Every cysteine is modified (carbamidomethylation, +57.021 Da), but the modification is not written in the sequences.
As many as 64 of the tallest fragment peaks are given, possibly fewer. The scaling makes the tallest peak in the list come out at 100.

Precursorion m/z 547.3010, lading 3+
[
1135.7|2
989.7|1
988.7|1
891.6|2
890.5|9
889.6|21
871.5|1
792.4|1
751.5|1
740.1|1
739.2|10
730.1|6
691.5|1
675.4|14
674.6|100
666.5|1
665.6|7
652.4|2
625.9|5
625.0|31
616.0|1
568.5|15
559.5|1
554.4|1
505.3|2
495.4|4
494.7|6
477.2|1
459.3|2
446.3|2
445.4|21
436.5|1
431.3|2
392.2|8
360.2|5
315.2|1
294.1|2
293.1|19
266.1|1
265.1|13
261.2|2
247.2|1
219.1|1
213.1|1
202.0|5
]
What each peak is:
ion	m/z
y7	889.6
y7 2+	445.4
y8 2+	494.7
y9	1135.7
y9 2+	568.5
y10 2+	625.0
y11 2+	674.6
y12 2+	739.2
b2	293.1
b3	392.2
b4	505.3
b5	652.4
b6	751.5
y12-H2O 2+	730.1
a2 or y6 3+	265.1
y7 isotope	890.5
First choice: YEVLFVPTHFIFK
Estimated probability: 99%
Could also be: none
Mods: none
Calculated mass: 1638.8810 Da
Precursor mass error: +0.1 ppm
Protein match: Thioredoxin domain-containing protein (mhp009, Q602E1)
Precursor neutral mass: 1638.881 Da

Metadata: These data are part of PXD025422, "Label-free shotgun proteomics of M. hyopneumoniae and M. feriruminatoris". The study's record names Mesomycoplasma hyopneumoniae 232 and Mycoplasma feriruminatoris. Sample details: strain: 232; material: cells; medium: Hayflick medium without glucose with 0.5% sodium pyruvate; time: 48 h growth. Enzyme used for proteolysis: trypsin. The instrument in this experiment was LTQ Orbitrap Velos; ions were fragmented by CID. Fragment m/z values are accurate only to about 0.5.